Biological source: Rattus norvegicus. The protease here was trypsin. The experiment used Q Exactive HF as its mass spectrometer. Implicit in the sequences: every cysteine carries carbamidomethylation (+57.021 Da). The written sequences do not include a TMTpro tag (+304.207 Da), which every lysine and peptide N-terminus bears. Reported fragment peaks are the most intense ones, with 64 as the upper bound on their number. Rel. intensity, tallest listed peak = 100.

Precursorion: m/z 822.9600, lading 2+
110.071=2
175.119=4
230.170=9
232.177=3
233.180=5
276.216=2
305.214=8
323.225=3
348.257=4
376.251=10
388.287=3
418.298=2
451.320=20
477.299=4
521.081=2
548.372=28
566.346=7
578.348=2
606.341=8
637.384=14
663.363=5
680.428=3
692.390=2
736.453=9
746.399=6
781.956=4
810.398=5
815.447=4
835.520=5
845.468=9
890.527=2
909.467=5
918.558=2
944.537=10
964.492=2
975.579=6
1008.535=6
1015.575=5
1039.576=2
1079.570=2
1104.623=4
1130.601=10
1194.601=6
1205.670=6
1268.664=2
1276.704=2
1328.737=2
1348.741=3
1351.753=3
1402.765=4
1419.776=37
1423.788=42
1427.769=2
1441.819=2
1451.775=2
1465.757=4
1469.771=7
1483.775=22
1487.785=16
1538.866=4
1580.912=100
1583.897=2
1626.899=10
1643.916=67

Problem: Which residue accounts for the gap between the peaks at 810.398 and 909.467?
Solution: Subtraction gives 99.069, which matches the residue mass of valine (V) (99.068).

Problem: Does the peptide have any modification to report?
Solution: Yes, this peptide has oxidation on M5.

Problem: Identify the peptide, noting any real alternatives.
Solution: ATEGM[Oxidation]VVADK 99%

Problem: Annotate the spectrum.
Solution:
ion	m/z
y1	451.32
y2	566.35
y3	637.38
y4	736.45
y5	835.52
y7	1039.58
b1	376.25
b2	477.30
b3	606.34
b4	663.36
b5	810.40
b6	909.47
b7	1008.54
b8	1079.57
b9	1194.60
y6-CH4SO	918.56
y7-CH4SO	975.58
y8-CH4SO	1104.62
y9-CH4SO	1205.67
b5-CH4SO	746.40
b6-CH4SO	845.47
b7-CH4SO	944.54
b8-CH4SO	1015.58
b9-CH4SO	1130.60
a1	348.26
a3	578.35
cleaved tag	305.21

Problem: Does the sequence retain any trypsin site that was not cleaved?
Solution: No, none.

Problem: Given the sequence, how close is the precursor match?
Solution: The computed m/z is 822.9598; the error is therefore +0.3 ppm.

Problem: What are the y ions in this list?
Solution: y1, y2, y3, y4, y5 and y7.

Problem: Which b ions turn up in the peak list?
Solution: b1, b2, b3, b4, b5, b6, b7, b8 and b9.